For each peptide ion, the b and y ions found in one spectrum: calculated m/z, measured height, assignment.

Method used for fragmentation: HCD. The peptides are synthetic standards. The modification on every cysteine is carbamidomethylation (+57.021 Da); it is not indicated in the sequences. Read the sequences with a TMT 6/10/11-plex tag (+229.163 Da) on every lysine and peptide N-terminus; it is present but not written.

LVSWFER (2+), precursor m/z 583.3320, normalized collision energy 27
175.119 100 y1
304.162 3 y2
343.254 34 b1
442.323 23 b2
529.355 16 b3
715.434 32 b4
724.341 14 y5
823.410 26 y6
862.502 21 b5
991.545 52 b6

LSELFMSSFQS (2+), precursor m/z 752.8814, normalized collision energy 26
234.108 21 y2
381.177 7 y3
559.329 9 b3
672.413 36 b4
819.481 100 b5
950.522 64 b6
1037.554 42 b7
1124.586 49 b8
1271.654 27 b9

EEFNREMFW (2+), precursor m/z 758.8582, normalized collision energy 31
205.097 40 y1
352.166 40 y2
359.213 40 b1
453.238 40 b5^2
488.255 60 b2
517.759 40 b6^2
583.279 60 b7^2
635.324 40 b3
656.813 100 b8^2
749.367 40 b4
1029.461 40 y7
1158.504 60 y8